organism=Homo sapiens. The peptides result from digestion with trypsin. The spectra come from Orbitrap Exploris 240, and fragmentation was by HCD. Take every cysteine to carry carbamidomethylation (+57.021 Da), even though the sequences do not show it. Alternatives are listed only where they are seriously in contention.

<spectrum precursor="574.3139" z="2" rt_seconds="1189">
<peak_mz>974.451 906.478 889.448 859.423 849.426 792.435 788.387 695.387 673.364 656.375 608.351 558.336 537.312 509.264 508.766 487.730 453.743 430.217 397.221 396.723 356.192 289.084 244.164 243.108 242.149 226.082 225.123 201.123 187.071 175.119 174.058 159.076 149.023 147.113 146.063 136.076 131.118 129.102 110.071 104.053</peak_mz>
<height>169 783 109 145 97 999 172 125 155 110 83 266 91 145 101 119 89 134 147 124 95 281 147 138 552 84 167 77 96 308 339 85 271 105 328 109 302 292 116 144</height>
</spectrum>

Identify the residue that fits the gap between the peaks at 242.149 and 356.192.
The two peaks differ by 114.043; this matches asparagine (N), residue mass 114.043.

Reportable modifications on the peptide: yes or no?
No, there is none to report.

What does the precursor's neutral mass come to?
1146.613 Da, which is the difference m/z − 1.00728 multiplied by 2.

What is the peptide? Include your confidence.
#1 IQNPSAYAKR: 99%

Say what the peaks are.
y7 792.435, y8 906.478, b2 242.149, y1 175.119, b2-17 225.123, int QN 243.108, y6 695.387, y7^2+ 396.723, y8-17 889.448, imm. Y 136.076, y9-18^2+ 508.766, b3 356.192, y4 537.312, y8^2+ 453.743, int SA 159.076, y5 608.351

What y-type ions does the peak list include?
y1, y4, y5, y6, y7 and y8.

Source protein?
La-related protein 4B (LARP4B, Q92615), residues 464 to 473.